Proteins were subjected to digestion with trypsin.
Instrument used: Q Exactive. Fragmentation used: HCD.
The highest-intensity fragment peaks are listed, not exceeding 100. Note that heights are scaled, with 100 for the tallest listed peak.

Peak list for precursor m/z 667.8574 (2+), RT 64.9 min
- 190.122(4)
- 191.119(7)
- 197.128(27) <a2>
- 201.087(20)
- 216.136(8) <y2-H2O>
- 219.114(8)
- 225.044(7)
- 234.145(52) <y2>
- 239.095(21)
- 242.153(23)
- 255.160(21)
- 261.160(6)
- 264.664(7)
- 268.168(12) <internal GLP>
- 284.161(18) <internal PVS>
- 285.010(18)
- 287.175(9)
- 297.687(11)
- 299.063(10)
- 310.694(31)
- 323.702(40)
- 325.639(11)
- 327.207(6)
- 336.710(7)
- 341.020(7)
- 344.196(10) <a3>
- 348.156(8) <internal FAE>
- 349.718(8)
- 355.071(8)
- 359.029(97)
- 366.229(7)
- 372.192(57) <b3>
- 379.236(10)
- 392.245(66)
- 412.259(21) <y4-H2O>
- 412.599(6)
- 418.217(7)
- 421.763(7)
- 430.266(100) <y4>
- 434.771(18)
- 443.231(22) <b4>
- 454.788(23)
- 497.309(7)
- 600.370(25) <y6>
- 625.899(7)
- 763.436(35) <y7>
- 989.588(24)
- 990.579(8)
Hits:
1) (-17.03)-QLFAEYGLPVSK	secure
Mods: cyclisation to pyroglutamate on the N-terminus; Chemical formula: C64H95N13O18; Calculated monoisotopic mass: 1333.6918 Da; Explained intensity: 41%; Bonds covered: 6 of 11; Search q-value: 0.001; Measured neutral mass: 1333.700 Da